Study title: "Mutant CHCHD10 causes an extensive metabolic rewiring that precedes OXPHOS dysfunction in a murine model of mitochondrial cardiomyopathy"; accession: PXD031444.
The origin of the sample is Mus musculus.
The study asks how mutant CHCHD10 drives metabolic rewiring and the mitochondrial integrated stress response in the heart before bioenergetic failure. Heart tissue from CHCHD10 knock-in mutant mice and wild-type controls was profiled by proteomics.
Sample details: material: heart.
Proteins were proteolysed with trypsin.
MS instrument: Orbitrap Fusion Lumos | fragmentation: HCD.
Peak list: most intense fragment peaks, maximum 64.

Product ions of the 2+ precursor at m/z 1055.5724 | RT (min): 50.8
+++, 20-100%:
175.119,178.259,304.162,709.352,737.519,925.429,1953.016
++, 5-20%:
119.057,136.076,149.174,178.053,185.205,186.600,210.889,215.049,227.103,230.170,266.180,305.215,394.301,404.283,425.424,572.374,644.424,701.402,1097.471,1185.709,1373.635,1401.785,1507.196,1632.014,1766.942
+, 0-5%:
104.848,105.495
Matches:
  [+304.2071]-K[+304.2071]LYGDTDYLEER [0.99]
Modified residues: a TMTpro tag on the N-terminus and a TMTpro tag on K1; Molecular formula: C82[13C]14H150N18[15N]4O30; Intensity explained: 50%; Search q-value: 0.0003; Measured neutral mass: 2109.130 Da
Annotation: 136.076 is imm Y | 175.119 is y1 | 304.162 is y2 | 305.215 is whole tag | 701.402 is b7++ | 709.352 is y5 | 737.519 is b1 | 925.429 is y7 | 1097.471 is y9 | 1185.709 is b5 | 1373.635 is y11 | 1401.785 is b7